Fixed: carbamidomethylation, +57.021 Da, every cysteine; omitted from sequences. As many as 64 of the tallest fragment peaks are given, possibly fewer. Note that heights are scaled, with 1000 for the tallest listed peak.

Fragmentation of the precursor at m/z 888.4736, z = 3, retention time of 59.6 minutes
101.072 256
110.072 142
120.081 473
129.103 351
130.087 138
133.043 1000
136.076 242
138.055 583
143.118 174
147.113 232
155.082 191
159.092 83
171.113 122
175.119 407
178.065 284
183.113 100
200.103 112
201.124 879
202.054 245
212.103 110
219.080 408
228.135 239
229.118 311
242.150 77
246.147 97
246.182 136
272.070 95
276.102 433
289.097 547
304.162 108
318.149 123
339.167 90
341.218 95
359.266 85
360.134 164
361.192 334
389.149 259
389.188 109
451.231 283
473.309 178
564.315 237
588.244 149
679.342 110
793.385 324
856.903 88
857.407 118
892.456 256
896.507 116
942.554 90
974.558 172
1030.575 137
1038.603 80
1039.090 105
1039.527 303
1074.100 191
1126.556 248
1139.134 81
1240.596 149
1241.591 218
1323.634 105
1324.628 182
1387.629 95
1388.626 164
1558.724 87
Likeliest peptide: DLCQAQGVALQTM(+15.99)KQEFLINLVK [highly likely, 90%]
Calculated monoisotopic mass: 2662.3822 Da
Error: +6.3 ppm
Cleavages seen: 10 of 22
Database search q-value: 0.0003
From protein: Alpha-fetoprotein (AFP, P02771)
Precursor neutral mass: 2662.399 Da
Residues the ladder does not order: D1-L2, G7-V8, A9-I19
Explained peaks: 133.04 imm C(cam) | 201.12 a2 | 120.08 imm F | 129.10 y1-H2O | 229.12 b2 | 389.15 b3 | 101.07 imm Q | 228.14 int(GVA) | 147.11 y1 | 1074.10 y19 2+ | 473.31 y4 | 974.56 y17 2+ | 360.13 int(CQA) | 588.24 b5 | 130.09 y1-NH3 | 246.18 y2 | 896.51 y15 2+ | 341.22 int(LIN) | 942.55 y17-CH4SO 2+ | 359.27 y3

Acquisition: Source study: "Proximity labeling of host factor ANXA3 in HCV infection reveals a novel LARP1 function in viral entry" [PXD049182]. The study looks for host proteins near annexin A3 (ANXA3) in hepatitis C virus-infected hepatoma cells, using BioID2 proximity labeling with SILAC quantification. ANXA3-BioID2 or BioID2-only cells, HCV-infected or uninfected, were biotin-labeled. Sample conditions: organism: Homo sapiens; hepatitis C virus; strain: Huh7.5; material: cell lysate streptavidin pull-down; extract: biotinylated proteins, streptavidin enrichment, in-gel trypsin digest. Enzymatic digestion was performed using trypsin. Which instrument and fragmentation? Q Exactive and HCD.